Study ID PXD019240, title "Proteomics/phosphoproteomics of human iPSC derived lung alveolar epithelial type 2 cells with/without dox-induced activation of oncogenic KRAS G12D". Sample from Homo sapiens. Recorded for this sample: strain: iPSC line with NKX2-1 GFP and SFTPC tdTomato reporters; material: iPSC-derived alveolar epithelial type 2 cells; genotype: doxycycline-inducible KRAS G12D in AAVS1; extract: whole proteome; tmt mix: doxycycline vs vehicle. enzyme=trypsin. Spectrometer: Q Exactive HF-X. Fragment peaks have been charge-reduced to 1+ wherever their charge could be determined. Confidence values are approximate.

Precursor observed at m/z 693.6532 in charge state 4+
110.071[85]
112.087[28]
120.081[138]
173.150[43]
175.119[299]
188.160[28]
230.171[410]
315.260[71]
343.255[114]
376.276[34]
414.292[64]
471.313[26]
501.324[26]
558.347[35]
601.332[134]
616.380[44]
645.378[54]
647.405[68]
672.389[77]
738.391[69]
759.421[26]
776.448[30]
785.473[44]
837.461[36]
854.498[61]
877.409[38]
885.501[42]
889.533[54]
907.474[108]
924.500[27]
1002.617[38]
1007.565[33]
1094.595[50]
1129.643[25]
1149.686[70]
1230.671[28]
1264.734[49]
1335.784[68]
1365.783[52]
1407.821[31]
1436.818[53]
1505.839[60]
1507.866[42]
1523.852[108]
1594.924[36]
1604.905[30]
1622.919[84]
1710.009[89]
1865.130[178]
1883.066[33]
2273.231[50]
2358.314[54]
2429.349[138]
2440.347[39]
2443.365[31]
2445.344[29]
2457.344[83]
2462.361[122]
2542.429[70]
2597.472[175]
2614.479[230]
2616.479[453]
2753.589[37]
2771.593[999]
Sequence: [TMT6plex]-LASGSFDK[TMT6plex]TASVFLLEK[TMT6plex]DR, probability 99%
Calculated mass: 2770.5838 Da
Precursor mass error: -0.0 ppm
Intensity explained: 64%
Protein's organism: Homo sapiens
Neutral mass: 2770.584 Da
Stretches of unproven order: F6-D7, K17-D18
Marked peaks:
imm(R-NH3) 112.087
imm(F) 120.081
y1 175.119
tag ion 230.171
a1 315.260
b1 343.255
b2 414.292
b3 501.324
b4 558.347
b5 645.378
y3 647.405
y4-NH3 759.421
y4 776.448
b13++ 885.501
y5 889.533
b7 907.474
y6 1002.617
y7 1149.686
b8 1264.734
y9 1335.784
b9 1365.783
b10 1436.818
b11-H2O 1505.839
y11 1507.866
b11 1523.852
a12 1594.924
b12-H2O 1604.905
b12 1622.919
y12 1865.130
b14 1883.066
y17 2358.314
y18 2429.349
b18 2597.472
p 2771.593